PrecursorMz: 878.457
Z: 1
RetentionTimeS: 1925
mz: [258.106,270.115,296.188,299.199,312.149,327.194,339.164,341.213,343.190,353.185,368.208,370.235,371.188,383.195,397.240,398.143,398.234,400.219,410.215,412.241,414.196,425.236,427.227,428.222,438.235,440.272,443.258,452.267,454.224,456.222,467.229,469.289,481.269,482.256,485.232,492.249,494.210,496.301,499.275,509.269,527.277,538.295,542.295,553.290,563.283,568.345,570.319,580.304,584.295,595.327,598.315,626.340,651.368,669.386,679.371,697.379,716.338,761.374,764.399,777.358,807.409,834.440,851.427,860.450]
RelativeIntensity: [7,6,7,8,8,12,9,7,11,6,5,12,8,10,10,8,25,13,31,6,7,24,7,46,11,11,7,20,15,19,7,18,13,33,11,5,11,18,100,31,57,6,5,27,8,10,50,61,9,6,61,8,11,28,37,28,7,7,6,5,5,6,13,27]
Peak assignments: a6 (499.275), b7 (598.315), b7-H2O (580.304), b6 (527.277), a7 (570.319), b8-H2O (679.371), b6-H2O (509.269), a8 (669.386), b8 (697.379), parent-H2O (860.450), int(GLGV) (327.194), a4 (343.190), b4 (371.188), int(LGVA) (341.213), b3 (258.106), b4-H2O (353.185), y8 (807.409)
Leading candidate: AEGLGVAVY - 98%
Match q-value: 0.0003; Source protein: Major facilitator superfamily domain-containing protein 12 (MFSD12, Q6NUT3); Residues: 361-369; Taxon: Homo sapiens; Observed mass: 877.450 Da

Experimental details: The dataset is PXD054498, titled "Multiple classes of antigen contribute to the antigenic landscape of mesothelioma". The sample was sourced from Homo sapiens. Conditions of this sample: material: pleural effusion cells; clinical group: epithelioid malignant pleural mesothelioma; extract: HLA class I peptides (W6/32 immunoprecipitation). Data were acquired on peptides that had not been treated with a protease. Note that the instrument was Bruker Daltonics timsTOF series.